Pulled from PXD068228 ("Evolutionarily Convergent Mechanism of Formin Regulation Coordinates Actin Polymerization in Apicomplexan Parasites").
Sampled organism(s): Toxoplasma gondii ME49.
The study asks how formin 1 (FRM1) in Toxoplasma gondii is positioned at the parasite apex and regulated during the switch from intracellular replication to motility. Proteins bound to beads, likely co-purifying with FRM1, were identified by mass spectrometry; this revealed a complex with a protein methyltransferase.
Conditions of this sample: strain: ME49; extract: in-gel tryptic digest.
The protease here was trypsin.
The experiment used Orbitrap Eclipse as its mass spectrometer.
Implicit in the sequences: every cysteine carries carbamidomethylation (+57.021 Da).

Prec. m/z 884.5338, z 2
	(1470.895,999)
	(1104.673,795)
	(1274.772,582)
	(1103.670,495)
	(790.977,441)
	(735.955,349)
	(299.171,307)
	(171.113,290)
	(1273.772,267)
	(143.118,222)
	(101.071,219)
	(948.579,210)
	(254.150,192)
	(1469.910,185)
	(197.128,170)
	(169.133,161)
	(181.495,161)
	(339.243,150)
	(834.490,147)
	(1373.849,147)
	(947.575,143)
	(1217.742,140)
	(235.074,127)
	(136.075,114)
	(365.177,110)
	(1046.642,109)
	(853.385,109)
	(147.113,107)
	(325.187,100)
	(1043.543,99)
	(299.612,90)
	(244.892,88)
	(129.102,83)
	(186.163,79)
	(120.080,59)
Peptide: AVQPVGIGVLSTTTLLAK 0.90
PTMs: none; Formula: C80H142N20O24; Calculated monoisotopic mass: 1767.0506 Da; Mass error: +1.4 ppm; Cleavages seen: 8 of 17; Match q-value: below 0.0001; Protein match: Uncharacterized protein (TGME49_211460, A0A125YMI0); Protein positions: 304-321; Organism: Toxoplasma gondii; Observed mass: 1767.053 Da
Identified fragments: [(101.071, "immonium Q"), (129.102, "y1-H2O"), (143.118, "a2"), (147.113, "y1"), (171.113, "b2"), (254.150, "int PVG"), (299.171, "b3"), (325.187, "int VQP"), (790.977, "y16-NH3++"), (834.490, "y8"), (947.575, "y9"), (1046.642, "y10"), (1103.670, "y11"), (1273.772, "y13"), (1469.910, "y15")]